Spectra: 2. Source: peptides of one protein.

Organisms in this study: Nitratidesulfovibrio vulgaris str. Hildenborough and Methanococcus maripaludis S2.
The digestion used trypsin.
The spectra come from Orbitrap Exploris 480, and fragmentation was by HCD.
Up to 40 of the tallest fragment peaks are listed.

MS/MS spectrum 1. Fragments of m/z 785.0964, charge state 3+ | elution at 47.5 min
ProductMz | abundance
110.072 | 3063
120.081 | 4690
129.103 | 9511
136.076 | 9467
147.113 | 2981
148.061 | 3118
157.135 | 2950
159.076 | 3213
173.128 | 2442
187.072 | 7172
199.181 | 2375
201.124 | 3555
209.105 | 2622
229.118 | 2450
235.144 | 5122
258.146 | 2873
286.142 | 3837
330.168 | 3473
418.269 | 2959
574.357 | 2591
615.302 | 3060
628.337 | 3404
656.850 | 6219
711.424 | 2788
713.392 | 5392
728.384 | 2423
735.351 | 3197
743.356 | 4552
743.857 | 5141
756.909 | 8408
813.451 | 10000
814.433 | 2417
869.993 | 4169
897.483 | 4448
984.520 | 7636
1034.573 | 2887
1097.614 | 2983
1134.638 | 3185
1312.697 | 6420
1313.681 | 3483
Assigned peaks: 147.113 y1 +K; 418.269 y4 +GLT; 574.357 y6 +GV; 711.424 y7 +H; 897.483 y9 +GE; 984.520 y10 +S; 628.337 y13++ +GTL; 1312.697 y14 +G; 656.850 y14++; 713.392 y15++ +L; 756.909 y16++ +S; 813.451 y17++ +L; 869.993 y18++ +I; 1034.573 y21++ +TDL; 187.072 b2 +GE; 286.142 b3 +V; 615.302 b6 +TDL; 728.384 b7 +I; 129.103 y1-H2O; 201.124 y4-NH3++; 159.076 a2; 258.146 a3; 229.118 EV internal; 330.168 EVT internal; 110.072 H immonium
Top hit: GEVTDLILSLGGTLSGEHGVGLTK
Estimated probability: 99%
Alternative assignments: none

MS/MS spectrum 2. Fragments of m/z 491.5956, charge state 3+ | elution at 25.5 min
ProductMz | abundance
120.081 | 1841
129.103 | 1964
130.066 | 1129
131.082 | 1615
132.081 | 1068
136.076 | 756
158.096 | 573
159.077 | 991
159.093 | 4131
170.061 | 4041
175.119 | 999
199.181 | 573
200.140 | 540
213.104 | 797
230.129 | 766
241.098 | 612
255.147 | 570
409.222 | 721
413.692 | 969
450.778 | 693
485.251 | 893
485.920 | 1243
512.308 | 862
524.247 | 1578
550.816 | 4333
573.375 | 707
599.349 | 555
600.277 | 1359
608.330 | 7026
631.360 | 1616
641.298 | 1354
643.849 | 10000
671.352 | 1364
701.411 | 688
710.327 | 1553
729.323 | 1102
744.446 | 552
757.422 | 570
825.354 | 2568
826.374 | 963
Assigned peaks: 175.119 y1 +R; 631.360 y5; 744.446 y6 +L; 450.778 y7++ +R; 550.816 y9++ +AE; 608.330 y10++ +D; 643.849 y11++ +A; 255.147 y2-NH3; 230.129 a2; 485.920 precursor-NH3+++; 136.076 Y immonium; 159.093 W immonium
Top hit: WADAERLPVYPR
Estimated probability: 99%
Alternative assignments: none
Probable second peptide in the scan: AKELAGRPVTLPEDFYR/4 at m/z 491.27, with 200.140 b2; 485.251 y3; 600.277 y4; 729.323 y5; 826.374 y6

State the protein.
Glycolate oxidase, subunit GlcD, putative (DVU_0827, Q72DV2, Nitratidesulfovibrio vulgaris).

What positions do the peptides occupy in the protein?
WADAERLPVYPR (72-83), GEVTDLILSLGGTLSGEHGVGLTK (413-436).

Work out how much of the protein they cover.
The peptides include 36 of the 471 residues of the protein (8%).